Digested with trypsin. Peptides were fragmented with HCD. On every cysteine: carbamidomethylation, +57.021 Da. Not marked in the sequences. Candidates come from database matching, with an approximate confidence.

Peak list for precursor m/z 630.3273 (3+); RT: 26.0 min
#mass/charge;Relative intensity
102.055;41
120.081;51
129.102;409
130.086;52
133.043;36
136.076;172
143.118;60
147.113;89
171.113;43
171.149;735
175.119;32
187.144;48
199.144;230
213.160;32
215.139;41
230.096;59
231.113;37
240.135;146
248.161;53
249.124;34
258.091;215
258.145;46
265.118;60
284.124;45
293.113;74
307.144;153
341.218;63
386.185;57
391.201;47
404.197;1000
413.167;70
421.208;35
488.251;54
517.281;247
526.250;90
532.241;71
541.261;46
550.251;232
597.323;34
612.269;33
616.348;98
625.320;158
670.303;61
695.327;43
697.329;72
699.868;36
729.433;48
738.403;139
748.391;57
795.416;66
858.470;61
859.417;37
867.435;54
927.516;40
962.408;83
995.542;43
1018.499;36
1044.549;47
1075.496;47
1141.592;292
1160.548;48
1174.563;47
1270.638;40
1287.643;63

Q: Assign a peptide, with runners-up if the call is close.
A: VVYEKEPGEELVIPCK (prob. 99%)

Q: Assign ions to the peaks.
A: Imm-E 102.055 | y1-H2O 129.102 | y1-NH3 130.086 | Imm-C(cam) 133.043 | Imm-Y 136.076 | y1 147.113 | a2 171.149 | b2 199.144 | internal LV 213.160 | internal PC-CO 230.096 | internal EK-H2O 240.135 | internal PC 258.091 | internal EK 258.145 | internal YE-CO 265.118 | internal EPG 284.124 | internal YE 293.113 | y2 307.144 | y3-H2O 386.185 | y3 404.197 | internal EPGE 413.167 | internal YEK 421.208 | y4 517.281 | internal PGEEL 526.250 | internal YEKE 550.251 | y5 616.348 | internal PGEELV 625.320 | y12++ 699.868 | y6 729.433 | b6 748.391 | y7 858.470 | y9 1044.549 | y10 1141.592 | b10 1160.548 | y11 1270.638

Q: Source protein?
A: Interleukin-1 receptor accessory protein (Il1rap, Q61730), residues 252 to 267.

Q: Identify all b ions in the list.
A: b2, b6 and b10.